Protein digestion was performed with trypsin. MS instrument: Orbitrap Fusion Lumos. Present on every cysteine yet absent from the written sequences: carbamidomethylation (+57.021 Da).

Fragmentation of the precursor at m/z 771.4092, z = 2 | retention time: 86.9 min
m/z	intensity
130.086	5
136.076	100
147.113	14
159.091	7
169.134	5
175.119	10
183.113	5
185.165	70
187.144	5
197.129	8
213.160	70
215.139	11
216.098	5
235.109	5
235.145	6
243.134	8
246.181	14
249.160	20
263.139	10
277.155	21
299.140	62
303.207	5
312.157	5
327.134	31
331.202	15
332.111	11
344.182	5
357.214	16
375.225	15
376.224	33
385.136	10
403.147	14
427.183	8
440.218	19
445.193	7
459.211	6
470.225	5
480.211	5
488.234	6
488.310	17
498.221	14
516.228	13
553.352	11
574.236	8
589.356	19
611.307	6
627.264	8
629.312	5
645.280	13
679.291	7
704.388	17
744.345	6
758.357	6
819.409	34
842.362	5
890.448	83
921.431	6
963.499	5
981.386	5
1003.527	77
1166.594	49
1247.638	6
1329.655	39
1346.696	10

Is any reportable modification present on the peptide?
No reportable modification.

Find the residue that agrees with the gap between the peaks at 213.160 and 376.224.
The interval measures 163.064 and matches tyrosine (Y), residue mass 163.063.

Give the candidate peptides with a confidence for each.
VLYYLADDTIEVK - 99%

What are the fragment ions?
y1-NH3+ at 130.09; immonium Y at 136.08; y1+ at 147.11; a2+ at 185.17; internal TI-CO at 187.14; internal TI-H2O at 197.13; b2+ at 213.16; internal TI at 215.14; internal IE at 243.13; y2+ at 246.18; internal LY-CO at 249.16; internal LY at 277.16; internal YY-CO at 299.14; internal YY at 327.13; internal DDT at 332.11; y6-NH3++ at 344.18; y3-H2O+ at 357.21; y3+ at 375.23; b3+ at 376.22; internal ADDT at 403.15; internal LYY at 440.22; internal DDTI at 445.19; internal DTIE at 459.21; y4+ at 488.31; y5+ at 589.36; y6+ at 704.39; y7+ at 819.41; y8+ at 890.45; y9+ at 1003.53; y10+ at 1166.59; y11+ at 1329.66

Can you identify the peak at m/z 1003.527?
Peak at m/z 1003.527, assigned y9+: the last 9 residues (LADDTIEVK), charge 1+.

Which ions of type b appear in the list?
b2 and b3.